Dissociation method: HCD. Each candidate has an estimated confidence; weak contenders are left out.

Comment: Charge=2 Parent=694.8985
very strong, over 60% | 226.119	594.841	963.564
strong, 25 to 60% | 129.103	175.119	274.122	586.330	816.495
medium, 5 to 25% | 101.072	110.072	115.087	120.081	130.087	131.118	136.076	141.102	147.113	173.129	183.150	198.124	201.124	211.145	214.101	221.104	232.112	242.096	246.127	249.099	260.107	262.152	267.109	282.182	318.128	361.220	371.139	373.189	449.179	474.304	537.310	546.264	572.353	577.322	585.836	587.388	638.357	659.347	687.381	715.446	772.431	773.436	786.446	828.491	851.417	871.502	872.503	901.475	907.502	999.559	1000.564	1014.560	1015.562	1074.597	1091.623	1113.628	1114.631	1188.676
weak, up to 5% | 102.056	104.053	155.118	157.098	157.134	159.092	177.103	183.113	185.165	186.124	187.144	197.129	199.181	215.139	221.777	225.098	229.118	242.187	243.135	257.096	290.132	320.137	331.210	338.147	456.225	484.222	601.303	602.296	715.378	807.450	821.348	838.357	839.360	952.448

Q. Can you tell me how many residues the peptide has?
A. The peptide has 12 residues.

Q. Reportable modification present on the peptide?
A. No reportable modification.

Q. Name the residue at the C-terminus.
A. Arginine, R.

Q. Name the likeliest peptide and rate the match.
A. LSPQFTQLLVSR
Confidence in the match: 99%

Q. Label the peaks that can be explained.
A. 101.072 [imm Q] | 120.081 [imm F] | 173.129 [a2] | 175.119 [y1] | 183.113 [b2-H2O] | 198.124 [internal PQ-CO] | 201.124 [b2] | 226.119 [internal PQ] | 262.152 [y2] | 361.220 [y3] | 373.189 [internal PQF] | 474.304 [y4] | 537.310 [y9-H2O²⁺] | 585.836 [y10-H2O²⁺] | 586.330 [y10-NH3²⁺] | 587.388 [y5] | 594.841 [y10²⁺] | 602.296 [internal PQFTQ] | 638.357 [y11²⁺] | 715.378 [internal PQFTQL] | 715.446 [y6] | 816.495 [y7] | 963.564 [y8] | 1074.597 [y9-NH3] | 1091.623 [y9] | 1188.676 [y10]
Another precursor seems to contribute: EHAELEELKQVLLQNER (3+), giving 267.109 [b2] | 338.147 [b3] | 546.264 [y4] | 659.347 [y5] | 772.431 [y6] | 838.357 [b7] | 871.502 [y7] | 999.559 [y8]